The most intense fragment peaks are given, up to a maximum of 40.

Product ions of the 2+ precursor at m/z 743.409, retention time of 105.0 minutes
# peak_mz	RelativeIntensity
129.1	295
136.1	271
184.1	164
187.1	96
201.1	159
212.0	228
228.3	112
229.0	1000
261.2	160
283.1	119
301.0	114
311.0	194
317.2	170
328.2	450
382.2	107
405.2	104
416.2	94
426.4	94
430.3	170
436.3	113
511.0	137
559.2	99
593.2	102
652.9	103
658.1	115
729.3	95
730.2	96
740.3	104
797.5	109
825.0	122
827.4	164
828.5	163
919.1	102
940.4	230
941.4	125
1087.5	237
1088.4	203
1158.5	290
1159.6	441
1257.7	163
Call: NNVAFLSYFLLGK, near certain, 99%
Molecular formula: C72H108N16O18; Backbone bonds with an ion: 8 of 12; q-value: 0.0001; Observed mass: 1484.803 Da; Order taken from the database: Y8-F9, L11-K13
Fragment matches: 129.1 is y1-H2O, 136.1 is immonium Y, 187.1 is y2-NH3, 201.1 is a2, 212.0 is b2-NH3, 229.0 is b2, 311.0 is b3-NH3, 317.2 is y3, 328.2 is b3, 382.2 is b4-NH3, 430.3 is y4, 559.2 is y5-H2O, 729.3 is b7-NH3, 740.3 is y6, 827.4 is y7, 940.4 is y8, 941.4 is y8 iso1, 1087.5 is y9, 1088.4 is y9 iso1, 1158.5 is y10, 1257.7 is y11

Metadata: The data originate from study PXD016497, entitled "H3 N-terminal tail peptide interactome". Sampled organism(s): Xenopus laevis. Digestion: trypsin. Note that the data were acquired on Orbitrap Fusion with HCD fragmentation. Fragment masses are of low resolution, good to about 0.5 m/z.